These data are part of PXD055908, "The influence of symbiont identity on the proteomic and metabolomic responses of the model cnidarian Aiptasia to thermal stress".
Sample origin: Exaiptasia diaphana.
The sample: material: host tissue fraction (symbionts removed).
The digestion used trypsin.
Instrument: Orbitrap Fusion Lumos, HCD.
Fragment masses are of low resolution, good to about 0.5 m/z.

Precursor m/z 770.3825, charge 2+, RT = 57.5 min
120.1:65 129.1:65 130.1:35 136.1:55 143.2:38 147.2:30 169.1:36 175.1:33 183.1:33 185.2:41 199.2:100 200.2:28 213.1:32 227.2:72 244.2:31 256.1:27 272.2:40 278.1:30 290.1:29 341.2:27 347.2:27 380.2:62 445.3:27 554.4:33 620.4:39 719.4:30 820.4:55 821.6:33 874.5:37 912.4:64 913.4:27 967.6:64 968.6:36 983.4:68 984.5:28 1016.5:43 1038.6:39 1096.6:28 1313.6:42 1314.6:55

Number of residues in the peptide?
13 residues in total.

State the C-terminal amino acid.
Arginine, symbol R.

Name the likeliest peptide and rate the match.
IIDC(cam)AFTVSFNPR, probability 0.99

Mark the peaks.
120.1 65 F immonium
129.1 65 n/a
130.1 35 n/a
136.1 55 n/a
143.2 38 n/a
147.2 30 n/a
169.1 36 n/a
175.1 33 y1
183.1 33 n/a
185.2 41 n/a
199.2 100 a2
200.2 28 n/a
213.1 32 n/a
227.2 72 b2
244.2 31 n/a
256.1 27 n/a
272.2 40 y2
278.1 30 n/a
290.1 29 n/a
341.2 27 n/a
347.2 27 n/a
380.2 62 n/a
445.3 27 n/a
554.4 33 n/a
620.4 39 y5
719.4 30 y6
820.4 55 y7
821.6 33 y7 M+1
874.5 37 n/a
912.4 64 n/a
913.4 27 n/a
967.6 64 y8
968.6 36 y8 M+1
983.4 68 n/a
984.5 28 n/a
1016.5 43 n/a
1038.6 39 y9
1096.6 28 n/a
1313.6 42 y11
1314.6 55 n/a

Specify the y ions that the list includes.
y1, y2, y5, y6, y7, y8, y9 and y11.

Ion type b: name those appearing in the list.
b2.

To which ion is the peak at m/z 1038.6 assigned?
m/z 1038.6 is due to y9, that is, the last 9 residues (AFTVSFNPR), charge 1+.

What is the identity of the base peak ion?
The peak at m/z 199.2 comes from a2, that is, the first 2 residues (II), charge 1+, minus CO.